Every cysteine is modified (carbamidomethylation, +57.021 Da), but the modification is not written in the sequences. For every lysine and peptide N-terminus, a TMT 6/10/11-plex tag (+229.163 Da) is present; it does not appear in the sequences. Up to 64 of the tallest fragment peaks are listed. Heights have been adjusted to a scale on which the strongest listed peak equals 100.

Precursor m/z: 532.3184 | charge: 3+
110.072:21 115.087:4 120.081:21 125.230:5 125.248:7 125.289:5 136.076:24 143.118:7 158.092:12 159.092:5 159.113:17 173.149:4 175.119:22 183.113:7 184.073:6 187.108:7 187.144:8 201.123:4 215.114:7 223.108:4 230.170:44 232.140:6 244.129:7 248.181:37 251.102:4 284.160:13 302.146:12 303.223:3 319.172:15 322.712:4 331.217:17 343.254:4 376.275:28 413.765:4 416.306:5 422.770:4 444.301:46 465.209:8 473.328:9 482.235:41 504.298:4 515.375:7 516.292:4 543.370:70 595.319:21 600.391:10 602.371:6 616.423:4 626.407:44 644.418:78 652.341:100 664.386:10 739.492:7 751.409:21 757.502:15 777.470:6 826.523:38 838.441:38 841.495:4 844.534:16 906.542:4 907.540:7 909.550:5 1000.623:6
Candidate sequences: {"TLVTISVGLYSGR": "secure, 99%"}
Modified residues: only the fixed ones
Calculated monoisotopic mass: 1593.9293 Da
Precursor mass error: +2.6 ppm
Matched intensity: 75%
Protein match: Epiplakin (A0A8C5CCK4)
Precursor neutral mass: 1593.933 Da
Fragment ions: y6 = 652.341, b4 = 644.418, b3 = 543.370, b2 = 444.301, cleaved tag = 230.170, b4-H2O = 626.407, y4 = 482.235, b6-H2O = 826.523, y8 = 838.441, imm(Y) = 136.076, y1 = 175.119, y5 = 595.319, y7 = 751.409, b1 = 331.217, int SV-CO = 159.113, b6 = 844.534, y3 = 319.172, b5 = 757.502, y1-NH3 = 158.092, y3-NH3 = 302.146, y4-NH3 = 465.209, y2-NH3 = 215.114, a3 = 515.375, int VT-H2O = 183.113, int SV = 187.108, b5-H2O = 739.492, int SVG = 244.129, y2 = 232.140, b8 = 1000.623, a2 = 416.306, a4 = 616.423, int YS-CO = 223.108, int VT = 201.123, int YS = 251.102, a1 = 303.223

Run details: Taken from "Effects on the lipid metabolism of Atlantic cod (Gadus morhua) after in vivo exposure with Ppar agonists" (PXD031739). The biological material was derived from Gadus morhua. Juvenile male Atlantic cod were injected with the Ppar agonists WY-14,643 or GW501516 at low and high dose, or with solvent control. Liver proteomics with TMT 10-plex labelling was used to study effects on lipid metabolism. Liver lysed in urea, trypsin digested, TMT 10-plex labelled, high-pH reversed-phase fractionated into 8 fractions, 2-hour nano-LC gradient, Q Exactive HF. Recorded for this sample: material: liver. Cleaved with trypsin. The spectra were recorded with HCD fragmentation.